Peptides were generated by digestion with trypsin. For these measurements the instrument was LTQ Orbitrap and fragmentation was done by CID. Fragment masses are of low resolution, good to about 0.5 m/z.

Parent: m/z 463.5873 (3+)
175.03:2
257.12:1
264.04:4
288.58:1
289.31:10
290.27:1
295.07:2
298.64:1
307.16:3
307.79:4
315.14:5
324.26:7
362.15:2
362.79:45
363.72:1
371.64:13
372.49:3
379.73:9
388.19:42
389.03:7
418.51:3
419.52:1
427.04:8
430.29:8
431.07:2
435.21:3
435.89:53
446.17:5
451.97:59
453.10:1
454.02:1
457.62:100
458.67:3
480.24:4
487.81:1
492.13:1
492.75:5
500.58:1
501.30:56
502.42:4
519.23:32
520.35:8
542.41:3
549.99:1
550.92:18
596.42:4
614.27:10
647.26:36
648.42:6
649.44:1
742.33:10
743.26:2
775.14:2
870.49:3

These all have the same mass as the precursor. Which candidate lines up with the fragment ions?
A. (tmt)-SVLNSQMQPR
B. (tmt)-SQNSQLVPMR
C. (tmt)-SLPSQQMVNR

C

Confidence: secure, 99%
Annotated peaks: 289.31 y2 or a1 | 324.26 y5 2+ | 362.79 b5-H2O 2+ | 371.64 b5 2+ | 388.19 y3 | 389.03 y3 iso1 | 430.29 b2 | 435.89 b6 2+ | 457.62 precursor-H2O 3+ | 480.24 y8 2+ | 501.30 b7 2+ | 519.23 y4 | 520.35 y4 iso1 | 550.92 b8 2+ | 596.42 b4-H2O | 614.27 b4 | 647.26 y5 | 648.42 y5 iso1 | 742.33 b5 | 743.26 b5 iso1 | 870.49 b6